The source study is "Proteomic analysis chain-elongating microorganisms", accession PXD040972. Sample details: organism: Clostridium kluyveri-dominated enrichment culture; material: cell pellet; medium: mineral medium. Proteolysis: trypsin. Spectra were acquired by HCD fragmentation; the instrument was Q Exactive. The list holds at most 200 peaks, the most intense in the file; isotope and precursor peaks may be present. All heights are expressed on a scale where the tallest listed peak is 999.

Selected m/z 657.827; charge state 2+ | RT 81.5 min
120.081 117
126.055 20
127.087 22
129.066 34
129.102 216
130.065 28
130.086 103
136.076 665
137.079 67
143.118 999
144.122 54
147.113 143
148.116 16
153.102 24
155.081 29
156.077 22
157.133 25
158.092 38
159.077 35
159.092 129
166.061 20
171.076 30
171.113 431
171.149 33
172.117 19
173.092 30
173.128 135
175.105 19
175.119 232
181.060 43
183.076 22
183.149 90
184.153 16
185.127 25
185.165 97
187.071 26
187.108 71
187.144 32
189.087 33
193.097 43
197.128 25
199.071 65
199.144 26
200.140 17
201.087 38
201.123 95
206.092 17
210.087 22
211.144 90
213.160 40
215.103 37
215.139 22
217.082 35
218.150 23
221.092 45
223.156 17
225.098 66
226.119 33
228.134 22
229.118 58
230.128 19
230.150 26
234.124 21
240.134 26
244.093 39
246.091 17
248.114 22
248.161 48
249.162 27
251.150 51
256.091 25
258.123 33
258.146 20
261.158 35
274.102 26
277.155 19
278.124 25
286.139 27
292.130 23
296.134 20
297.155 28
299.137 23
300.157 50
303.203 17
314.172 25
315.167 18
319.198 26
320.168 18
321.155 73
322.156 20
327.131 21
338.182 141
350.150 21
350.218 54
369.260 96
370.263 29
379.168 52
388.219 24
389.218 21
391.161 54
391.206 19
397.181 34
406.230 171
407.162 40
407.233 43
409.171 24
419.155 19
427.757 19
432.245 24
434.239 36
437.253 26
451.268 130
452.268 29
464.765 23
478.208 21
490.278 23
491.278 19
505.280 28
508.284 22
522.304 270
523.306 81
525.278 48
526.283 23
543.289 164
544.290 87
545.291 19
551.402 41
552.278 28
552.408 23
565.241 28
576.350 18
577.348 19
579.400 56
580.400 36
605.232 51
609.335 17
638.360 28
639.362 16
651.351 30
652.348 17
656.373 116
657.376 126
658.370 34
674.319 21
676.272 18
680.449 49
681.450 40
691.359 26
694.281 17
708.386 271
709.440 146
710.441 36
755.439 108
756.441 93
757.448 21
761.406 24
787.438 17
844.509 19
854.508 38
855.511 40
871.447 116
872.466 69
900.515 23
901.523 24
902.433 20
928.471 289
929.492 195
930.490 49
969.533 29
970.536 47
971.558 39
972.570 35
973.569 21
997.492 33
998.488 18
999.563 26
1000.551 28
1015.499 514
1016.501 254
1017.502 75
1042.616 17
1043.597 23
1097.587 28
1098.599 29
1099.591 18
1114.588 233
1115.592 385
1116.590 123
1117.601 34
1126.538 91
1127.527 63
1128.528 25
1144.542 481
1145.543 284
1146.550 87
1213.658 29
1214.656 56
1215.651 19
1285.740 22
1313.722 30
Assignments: 136.076 -> immonium Y, 137.079 -> immonium Y isotope, 143.118 -> a2, 144.122 -> a2 isotope, 153.102 -> b2-H2O, 157.133 -> int. AL-CO, 158.092 -> y1-NH3, 159.092 -> immonium W, 171.113 -> b2, 172.117 -> b2 isotope, 175.119 -> y1, 185.127 -> int. AL, 189.087 -> int. ES-CO, 193.097 -> int. GY-CO, 199.071 -> int. ES-H2O, 201.123 -> int. VE-CO, 217.082 -> int. ES, 221.092 -> int. GY, 229.118 -> int. VE, 230.128 -> int. WA-CO, 249.162 -> int. LY-CO, 256.091 -> int. ESG-H2O, 258.123 -> int. WA, 274.102 -> int. ESG, 277.155 -> int. LY, 300.157 -> b3, 321.155 -> y2-NH3, 322.156 -> int. YW-CO, 338.182 -> y2, 350.150 -> int. YW, 434.239 -> y3-NH3, 451.268 -> y3, 452.268 -> y3 isotope, 478.208 -> int. GYWA, 505.280 -> y4-NH3, 522.304 -> y4, 523.306 -> y4 isotope, 691.359 -> y5-NH3, 708.386 -> y5, 871.447 -> y6, 928.471 -> y7, 997.492 -> y8-H2O, 998.488 -> y8-H2O isotope, 1015.499 -> y8, 1016.501 -> y8 isotope, 1017.502 -> y8 2nd isotope, 1126.538 -> y9-H2O, 1144.542 -> y9, 1145.543 -> y9 isotope, 1146.550 -> y9 2nd isotope
Best match: AVESGYWALYR, 0.99
Modifications: none; Theoretical neutral mass: 1313.6404 Da; Cleavages seen: 9 of 10; Residues the ladder does not order: A1-V2